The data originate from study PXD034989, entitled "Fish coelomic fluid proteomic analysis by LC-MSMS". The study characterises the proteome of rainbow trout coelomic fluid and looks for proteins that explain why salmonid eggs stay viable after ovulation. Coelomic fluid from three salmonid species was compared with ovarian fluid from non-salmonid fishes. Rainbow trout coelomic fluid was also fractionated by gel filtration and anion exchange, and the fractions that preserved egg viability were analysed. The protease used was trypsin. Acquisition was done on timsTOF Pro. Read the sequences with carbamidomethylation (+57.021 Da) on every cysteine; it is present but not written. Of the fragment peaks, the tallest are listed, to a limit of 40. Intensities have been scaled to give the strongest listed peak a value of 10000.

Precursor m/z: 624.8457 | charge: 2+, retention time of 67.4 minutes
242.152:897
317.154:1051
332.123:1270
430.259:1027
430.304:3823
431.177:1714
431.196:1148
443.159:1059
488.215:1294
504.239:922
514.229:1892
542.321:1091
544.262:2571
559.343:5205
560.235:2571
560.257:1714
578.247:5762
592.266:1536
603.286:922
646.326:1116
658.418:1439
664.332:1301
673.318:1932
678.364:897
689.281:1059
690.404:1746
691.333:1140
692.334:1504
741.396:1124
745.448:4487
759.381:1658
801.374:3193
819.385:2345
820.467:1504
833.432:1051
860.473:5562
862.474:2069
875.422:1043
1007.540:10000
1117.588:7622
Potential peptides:
#1 IQFDSVEIIGK, firm
Precursor error: +0.6 ppm | Bond coverage: 6 of 10 | Observed mass: 1247.677 Da | Order taken from the database: I1-Q2, I8-K11
Matched peaks: b2 = 242.15 | y4 = 430.30 | internal DSVE = 431.18 | b4 = 504.24 | y5-NH3 = 542.32 | y5 = 559.34 | y6 = 658.42 | b6-NH3 = 673.32 | y7 = 745.45 | b7-H2O = 801.37 | b7 = 819.39 | y8 = 860.47 | y9 = 1007.54 | y10-H2O = 1117.59